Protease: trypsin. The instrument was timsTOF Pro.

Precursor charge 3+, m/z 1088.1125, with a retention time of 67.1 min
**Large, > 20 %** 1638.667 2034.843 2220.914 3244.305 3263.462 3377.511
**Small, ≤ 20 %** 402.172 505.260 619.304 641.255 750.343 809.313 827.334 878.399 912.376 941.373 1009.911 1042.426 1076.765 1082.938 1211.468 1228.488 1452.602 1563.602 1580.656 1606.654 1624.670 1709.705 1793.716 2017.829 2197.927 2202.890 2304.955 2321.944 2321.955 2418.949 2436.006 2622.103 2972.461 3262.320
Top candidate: FDYTNWNTGEPNNAGEGEDC[Carbamidomethyl]LQMNAASEK
Conf.: highly likely, 90%
PTMs: carbamidomethylation on C20
Formula: C135H196N38O53S2
Share of listed intensity explained: 71%
Backbone bonds with an ion: 13 of 28
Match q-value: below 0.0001
Order taken from the database: F1-N5, G9-E10, P11-N12, G15-E16, G17-L21, A25-K29
Peak labels:
505.260,y5
619.304,y6
641.255,b5
750.343,y7
827.334,b6
878.399,y8
912.376,y17++
941.373,b7
1042.426,b8
1211.468,b10-NH3
1228.488,b10
1452.602,y13
1606.654,b14-H2O
1624.670,b14
1638.667,y15
1709.705,y16
1793.716,b16-NH3
2017.829,y19-NH3
2034.843,y19
2202.890,y21-H2O
2220.914,y21
2321.955,y22
2418.949,y23-NH3
2436.006,y23
2622.103,y24
3262.320,p